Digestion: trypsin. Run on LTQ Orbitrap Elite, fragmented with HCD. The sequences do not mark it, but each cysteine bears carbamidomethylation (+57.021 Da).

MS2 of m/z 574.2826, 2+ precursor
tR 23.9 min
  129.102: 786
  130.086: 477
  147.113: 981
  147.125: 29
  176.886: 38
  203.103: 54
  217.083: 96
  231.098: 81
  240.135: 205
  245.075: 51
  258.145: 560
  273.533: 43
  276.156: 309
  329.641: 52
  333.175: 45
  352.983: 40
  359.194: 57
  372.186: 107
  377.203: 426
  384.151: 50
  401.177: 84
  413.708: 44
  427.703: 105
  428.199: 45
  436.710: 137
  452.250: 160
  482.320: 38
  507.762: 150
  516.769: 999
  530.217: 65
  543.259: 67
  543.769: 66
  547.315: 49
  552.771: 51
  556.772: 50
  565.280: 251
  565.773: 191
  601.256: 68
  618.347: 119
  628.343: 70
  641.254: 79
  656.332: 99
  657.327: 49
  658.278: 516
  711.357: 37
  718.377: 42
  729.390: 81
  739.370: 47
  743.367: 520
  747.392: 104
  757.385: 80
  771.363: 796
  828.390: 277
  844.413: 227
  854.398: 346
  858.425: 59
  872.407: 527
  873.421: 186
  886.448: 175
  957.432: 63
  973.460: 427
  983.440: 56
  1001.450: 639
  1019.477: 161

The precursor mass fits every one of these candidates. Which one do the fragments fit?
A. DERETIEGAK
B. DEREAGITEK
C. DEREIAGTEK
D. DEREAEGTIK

It is B, DEREAGITEK.

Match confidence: very strong, 99%
Peak identities:
| m/z | ion |
|---|---|
| 147.113 | y1 |
| 276.156 | y2 |
| 377.203 | y3 |
| 547.315 | y5 |
| 618.347 | y6 |
| 747.392 | y7 |
| 452.250 | y8 2+ |
| 516.769 | y9 2+ |
| 245.075 | b2 |
| 401.177 | b3 |
| 530.217 | b4 |
| 601.256 | b5 |
| 658.278 | b6 |
| 329.641 | b6 2+ |
| 771.363 | b7 |
| 872.407 | b8 |
| 436.710 | b8 2+ |
| 1001.450 | b9 |
| 129.102 | y1-H2O |
| 130.086 | y1-NH3 |
| 258.145 | y2-H2O |
| 359.194 | y3-H2O |
| 729.390 | y7-H2O |
| 886.448 | y8-NH3 |
| 507.762 | y9-H2O 2+ |
| 384.151 | b3-NH3 |
| 641.254 | b6-NH3 |
| 854.398 | b8-H2O |
| 427.703 | b8-H2O 2+ |
| 428.199 | b8-NH3 2+ |
| 983.440 | b9-H2O |
| 217.083 | a2 |
| 743.367 | a7 |
| 844.413 | a8 |
| 973.460 | a9 |
| 565.280 | prec-H2O 2+ |
| 565.773 | prec-NH3 2+ |
| 203.103 | internal TE-CO |
| 231.098 | internal TE |